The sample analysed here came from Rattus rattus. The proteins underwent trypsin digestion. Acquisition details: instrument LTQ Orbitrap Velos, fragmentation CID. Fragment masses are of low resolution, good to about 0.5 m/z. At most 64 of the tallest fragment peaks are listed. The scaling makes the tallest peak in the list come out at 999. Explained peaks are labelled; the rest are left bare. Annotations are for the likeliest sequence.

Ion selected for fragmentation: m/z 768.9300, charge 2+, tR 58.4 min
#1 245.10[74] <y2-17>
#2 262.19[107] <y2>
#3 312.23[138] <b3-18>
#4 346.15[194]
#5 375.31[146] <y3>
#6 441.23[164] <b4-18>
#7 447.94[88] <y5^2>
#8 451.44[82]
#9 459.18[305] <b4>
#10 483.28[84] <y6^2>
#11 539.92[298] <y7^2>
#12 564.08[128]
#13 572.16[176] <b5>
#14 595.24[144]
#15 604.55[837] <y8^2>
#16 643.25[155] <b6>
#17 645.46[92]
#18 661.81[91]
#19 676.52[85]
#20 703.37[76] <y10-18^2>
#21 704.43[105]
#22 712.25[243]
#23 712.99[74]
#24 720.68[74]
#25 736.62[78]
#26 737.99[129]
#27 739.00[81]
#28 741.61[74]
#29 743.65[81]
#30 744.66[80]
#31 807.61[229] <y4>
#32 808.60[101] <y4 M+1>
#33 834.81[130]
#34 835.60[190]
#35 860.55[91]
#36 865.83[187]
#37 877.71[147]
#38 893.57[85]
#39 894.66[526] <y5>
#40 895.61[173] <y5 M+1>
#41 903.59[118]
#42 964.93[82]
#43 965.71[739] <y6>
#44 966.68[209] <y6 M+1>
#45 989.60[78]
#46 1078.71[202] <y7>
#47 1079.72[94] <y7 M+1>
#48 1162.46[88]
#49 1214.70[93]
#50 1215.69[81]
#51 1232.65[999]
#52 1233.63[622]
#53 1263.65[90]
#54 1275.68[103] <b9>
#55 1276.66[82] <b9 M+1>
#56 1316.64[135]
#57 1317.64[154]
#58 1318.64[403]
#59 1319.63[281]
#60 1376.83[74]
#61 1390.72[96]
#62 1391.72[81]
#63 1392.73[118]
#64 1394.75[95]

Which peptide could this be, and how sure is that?
[+42.0106]-ATDELASK[+304.2054]LSR
Confidence in the match: confident

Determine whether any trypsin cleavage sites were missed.
The chain stayed uncut after K8, which makes 1.

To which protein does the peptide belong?
EF-hand domain-containing protein D2 (Efhd2, Q4FZY0, Rattus norvegicus), residues 2 to 12.

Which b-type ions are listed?
b4, b5, b6 and b9.

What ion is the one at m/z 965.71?
The m/z 965.71 peak is y6, meaning the last 6 residues (ASKLSR), charge 1+.